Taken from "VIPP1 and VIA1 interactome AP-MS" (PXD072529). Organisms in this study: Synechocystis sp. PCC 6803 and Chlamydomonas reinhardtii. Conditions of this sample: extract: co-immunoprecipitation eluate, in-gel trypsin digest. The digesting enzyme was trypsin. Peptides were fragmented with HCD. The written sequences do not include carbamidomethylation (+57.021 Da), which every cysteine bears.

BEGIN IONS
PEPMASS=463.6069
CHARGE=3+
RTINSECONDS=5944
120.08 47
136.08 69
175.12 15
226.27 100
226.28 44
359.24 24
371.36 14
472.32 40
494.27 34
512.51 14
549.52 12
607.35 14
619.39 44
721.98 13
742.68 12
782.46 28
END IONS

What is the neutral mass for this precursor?
That works out to 1387.799 Da: (m/z − 1.00728) × 3.

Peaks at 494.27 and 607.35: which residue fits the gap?
They sit 113.08 apart, and that matches leucine or isoleucine (L/I) (residue mass 113.08).

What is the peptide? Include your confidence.
HSIGVLYFLLAR (prob. 0.99)

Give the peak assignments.
Imm-F (120.08) | Imm-Y (136.08) | y1 (175.12) | y3 (359.24) | y4 (472.32) | b5 (494.27) | b6 (607.35) | y5 (619.39) | y6 (782.46)

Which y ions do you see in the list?
y1, y3, y4, y5 and y6.

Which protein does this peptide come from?
Small ribosomal subunit protein uS2 (CHLREDRAFT_126059, A8IB25, Chlamydomonas reinhardtii), residues 164 to 175.

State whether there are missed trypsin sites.
None.

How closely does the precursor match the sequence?
A theoretical m/z of 463.6065 puts the error at +0.9 ppm.